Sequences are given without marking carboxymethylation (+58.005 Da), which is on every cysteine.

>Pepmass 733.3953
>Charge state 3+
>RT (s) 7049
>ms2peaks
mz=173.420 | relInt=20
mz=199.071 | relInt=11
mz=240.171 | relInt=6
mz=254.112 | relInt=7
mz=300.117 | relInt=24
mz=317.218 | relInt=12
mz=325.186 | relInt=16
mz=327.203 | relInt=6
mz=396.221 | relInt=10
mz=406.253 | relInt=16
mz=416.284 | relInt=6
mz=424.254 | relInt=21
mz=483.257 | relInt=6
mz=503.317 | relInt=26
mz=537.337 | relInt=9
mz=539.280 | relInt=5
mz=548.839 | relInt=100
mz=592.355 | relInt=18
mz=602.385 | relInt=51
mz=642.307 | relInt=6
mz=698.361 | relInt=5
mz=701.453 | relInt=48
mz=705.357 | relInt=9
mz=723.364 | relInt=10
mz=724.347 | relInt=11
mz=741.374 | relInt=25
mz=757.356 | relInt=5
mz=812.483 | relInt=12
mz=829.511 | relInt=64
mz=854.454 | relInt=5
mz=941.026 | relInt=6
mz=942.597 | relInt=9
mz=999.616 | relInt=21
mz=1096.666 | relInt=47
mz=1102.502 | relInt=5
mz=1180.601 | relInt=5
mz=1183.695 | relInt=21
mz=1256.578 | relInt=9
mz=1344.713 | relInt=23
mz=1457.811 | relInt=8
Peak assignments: 199.071 = b2-H2O | 300.117 = b3-H2O | 317.218 = y3 | 325.186 = internal PLN | 327.203 = internal LNV | 396.221 = internal PGIQ | 406.253 = y8-H2O^2 | 416.284 = y4 | 424.254 = internal PLNV | 503.317 = y5 | 537.337 = internal PLNVL | 548.839 = y11^2 | 592.355 = y12^2 | 602.385 = y6 | 642.307 = b6 | 701.453 = y7 | 723.364 = b7-H2O | 724.347 = b7-NH3 | 741.374 = b7 | 812.483 = y8-NH3 | 829.511 = y8 | 854.454 = b8 | 941.026 = y18^2 | 942.597 = y9 | 999.616 = y10 | 1096.666 = y11 | 1102.502 = b10 | 1183.695 = y12 | 1256.578 = b12 | 1344.713 = y13 | 1457.811 = y14
Proposed peptide: DTTPLNVLCSPGIQVVSVGIK
How sure: near certain, 99%
Mods: only the fixed ones | Chemical formula: C96H164N24O32S | Calculated monoisotopic mass: 2197.1664 Da | Intensity explained: 91% | Bonds covered: 14 of 20 | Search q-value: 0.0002 | Protein match: Collagen alpha-1(VI) chain (COL6A1, P12109) | Residues: 737-757

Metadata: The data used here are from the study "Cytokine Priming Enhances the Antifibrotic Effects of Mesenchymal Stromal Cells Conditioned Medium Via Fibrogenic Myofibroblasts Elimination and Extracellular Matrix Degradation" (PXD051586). The biological source of the sample is Homo sapiens. The sample: strain: adipose-derived mesenchymal stromal cells; material: conditioned medium; treatment: none (resting); extract: proteins retained on 3 kDa filter. Digestion protease: trypsin. The mass spectrometer was Orbitrap Fusion.